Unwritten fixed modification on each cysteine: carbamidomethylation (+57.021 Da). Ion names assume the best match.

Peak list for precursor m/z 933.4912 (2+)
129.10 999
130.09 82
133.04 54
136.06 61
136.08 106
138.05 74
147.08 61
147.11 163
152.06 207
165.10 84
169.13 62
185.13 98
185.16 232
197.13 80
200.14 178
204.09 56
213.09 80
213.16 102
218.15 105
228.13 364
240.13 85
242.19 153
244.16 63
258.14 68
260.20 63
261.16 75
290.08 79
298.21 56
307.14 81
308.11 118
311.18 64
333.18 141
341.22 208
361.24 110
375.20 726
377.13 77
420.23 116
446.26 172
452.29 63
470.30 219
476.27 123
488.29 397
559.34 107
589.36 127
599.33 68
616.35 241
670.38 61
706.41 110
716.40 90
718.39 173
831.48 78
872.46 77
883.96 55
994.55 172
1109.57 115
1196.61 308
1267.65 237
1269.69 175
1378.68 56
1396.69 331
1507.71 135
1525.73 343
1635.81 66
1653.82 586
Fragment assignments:
129.10	y1-H2O+
130.09	y1-NH3+
136.08	imm. Y
147.11	y1+
185.16	a2+
213.16	b2+
240.13	int(KE-H2O)
242.19	y2-H2O+
258.14	int(KE)
260.20	y2+
361.24	y3+
452.29	b4-H2O+
470.30	b4+
476.27	y4+
589.36	y5+
599.33	b5+
670.38	b6+
718.39	y6+
831.48	y7+
883.96	y15++
994.55	y8+
1109.57	y9+
1196.61	y10+
1267.65	y11+
1378.68	y12-H2O+
1396.69	y12+
1507.71	y13-H2O+
1525.73	y13+
1635.81	y14-H2O+
1653.82	y14+
Interpretation: VLKEEASDYLELDTIK
How sure: almost certain
Mods: none; Formula: C83H136N18O30; Monoisotopic mass: 1864.9670 Da; Mass error: +0.5 ppm; Protein match: Endoplasmin (Hsp90b1, P08113); Organism: Mus musculus; Precursor neutral mass: 1864.968 Da; Order taken from the database: none

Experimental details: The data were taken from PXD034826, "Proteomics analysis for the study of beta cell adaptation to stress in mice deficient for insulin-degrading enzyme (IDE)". organism=Mus musculus. The sample: strain: NOD; material: pancreatic islets. Proteolytic enzyme: trypsin. Spectrometer: timsTOF. Fragments with a clear isotope pattern were recalculated as singly charged ions.